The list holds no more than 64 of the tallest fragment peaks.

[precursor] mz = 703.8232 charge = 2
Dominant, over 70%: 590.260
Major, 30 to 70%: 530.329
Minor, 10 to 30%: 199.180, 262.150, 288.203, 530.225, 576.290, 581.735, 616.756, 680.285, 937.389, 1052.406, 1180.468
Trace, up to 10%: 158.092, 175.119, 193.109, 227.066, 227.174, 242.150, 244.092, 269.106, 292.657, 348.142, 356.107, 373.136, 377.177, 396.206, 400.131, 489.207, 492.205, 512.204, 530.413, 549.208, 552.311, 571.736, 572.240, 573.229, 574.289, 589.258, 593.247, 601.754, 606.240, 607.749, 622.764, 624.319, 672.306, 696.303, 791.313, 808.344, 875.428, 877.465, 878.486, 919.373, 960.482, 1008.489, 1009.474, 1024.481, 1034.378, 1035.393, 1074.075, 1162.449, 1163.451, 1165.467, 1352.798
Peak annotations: 158.09: y(1)-NH3, 175.12: y(1), 199.18: a(2), 227.17: b(2), 262.15: y(2), 373.14: int(QDE), 377.18: y(3), 492.21: y(4), 581.74: y(10)-H2O++, 593.25: y(5), 680.29: y(6), 791.31: y(7)-NH3, 808.34: y(7), 919.37: y(8)-H2O, 937.39: y(8), 1035.39: y(9)-NH3, 1052.41: y(9), 1162.45: y(10)-H2O, 1163.45: y(10)-NH3, 1180.47: y(10)
Suggested sequence: LLQDEQSTDDSR 99%
PTMs: none | Elemental formula: C55H91N17O26 | Calculated mass: 1405.6321 Da | Explained intensity: 36% | Bond coverage: 10 of 11 | Protein match: Coiled coil domain containing 88A (Ccdc88a, A0ABK0LW68) | Taxon: Rattus norvegicus | Residues the ladder does not order: none

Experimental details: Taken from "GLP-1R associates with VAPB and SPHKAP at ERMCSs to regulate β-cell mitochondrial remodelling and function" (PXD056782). Sample species: Rattus norvegicus. Recorded for this sample: material: beta cell line (insulinoma cells); extract: anti-FLAG co-immunoprecipitate, on-bead tryptic digest. For digestion, trypsin was used. Fragmentation was carried out by HCD, with Q Exactive as the instrument.